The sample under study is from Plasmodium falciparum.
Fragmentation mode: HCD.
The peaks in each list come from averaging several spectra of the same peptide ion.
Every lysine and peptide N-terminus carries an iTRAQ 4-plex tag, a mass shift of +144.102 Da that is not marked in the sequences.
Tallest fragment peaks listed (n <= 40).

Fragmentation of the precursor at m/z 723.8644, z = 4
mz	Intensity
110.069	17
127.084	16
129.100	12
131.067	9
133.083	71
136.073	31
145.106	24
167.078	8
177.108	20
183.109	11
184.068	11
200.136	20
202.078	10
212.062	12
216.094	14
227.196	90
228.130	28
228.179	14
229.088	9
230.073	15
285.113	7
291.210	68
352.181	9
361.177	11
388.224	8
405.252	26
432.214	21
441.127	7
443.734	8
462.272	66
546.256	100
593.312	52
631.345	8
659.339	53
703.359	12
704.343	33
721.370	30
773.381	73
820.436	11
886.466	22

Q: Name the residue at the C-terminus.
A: Lysine (K)

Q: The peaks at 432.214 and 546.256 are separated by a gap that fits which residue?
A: That is a gap of 114.042, so it matches asparagine (N) (residue mass 114.043).

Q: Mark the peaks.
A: 291.210 -> y1 +K; 405.252 -> y2 +N; 462.272 -> y3 +G; 593.312 -> y4 +M; 721.370 -> y5 +Q; 820.436 -> y6 +V; 361.177 -> b2 +SE; 432.214 -> b3 +A; 546.256 -> b4 +N; 659.339 -> b5 +I; 773.381 -> b6 +N; 886.466 -> b7 +I; 388.224 -> y2-NH3; 704.343 -> y5-NH3; 631.345 -> a5; 184.068 -> int(SN-H2O); 200.136 -> int(NI-CO); 202.078 -> int(SN); 216.094 -> int(NT); 228.130 -> int(NI); 229.088 -> int(NN); 230.073 -> int(ND); 145.106 -> whole tag

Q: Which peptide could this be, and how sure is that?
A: SEANINISSNTLNINDNNVQMGNK
Probability: 99%

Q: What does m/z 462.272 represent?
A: m/z 462.272 is identified as y3, representing the last 3 residues (GNK), charge 1+.

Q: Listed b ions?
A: b2, b3, b4, b5, b6 and b7.

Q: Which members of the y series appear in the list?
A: y1, y2, y3, y4, y5 and y6.